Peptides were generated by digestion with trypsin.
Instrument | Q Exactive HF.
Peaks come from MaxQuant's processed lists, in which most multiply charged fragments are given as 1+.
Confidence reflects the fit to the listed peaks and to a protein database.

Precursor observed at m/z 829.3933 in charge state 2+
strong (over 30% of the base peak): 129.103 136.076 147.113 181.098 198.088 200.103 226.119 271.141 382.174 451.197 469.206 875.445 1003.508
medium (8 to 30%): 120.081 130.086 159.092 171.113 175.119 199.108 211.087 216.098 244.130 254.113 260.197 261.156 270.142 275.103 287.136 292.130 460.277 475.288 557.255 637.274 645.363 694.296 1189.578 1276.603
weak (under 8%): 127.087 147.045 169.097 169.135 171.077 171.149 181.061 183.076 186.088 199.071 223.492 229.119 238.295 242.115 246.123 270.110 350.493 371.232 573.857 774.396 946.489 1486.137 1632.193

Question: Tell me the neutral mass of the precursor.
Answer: Using (m/z − 1.00728) × 2, the mass is 1656.772 Da.

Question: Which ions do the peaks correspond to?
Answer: y(1) +K 147.11, y(2) +L 260.20, y(4) +AE 460.28, y(6) +GQ 645.36, y(7) +E 774.40, y(8) +T 875.45, y(9) +A 946.49, y(10) +G 1003.51, y(11) +W 1189.58, y(12) +S 1276.60, b(2) +[-17.0265]-QA 183.08, b(3) +A 254.11, b(4) +Q 382.17, b(5) +S 469.21, y(1)-H2O 129.10, y(1)-NH3 130.09, y(3)-H2O 371.23, b(5)-H2O 451.20, b(6)-H2O 637.27, b(7)-H2O 694.30, a(3) 226.12, int(GQ) 186.09, int(QS-H2O) 198.09, int(AQ) 200.10, int(QS) 216.10, int(AAQ) 271.14, int(AQS) 287.14, imm W 159.09

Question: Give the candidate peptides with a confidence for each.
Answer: {"[-17.0265]-QAAQSWGATEGQAELK": 0.99}

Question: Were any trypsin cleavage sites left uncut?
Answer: No missed sites.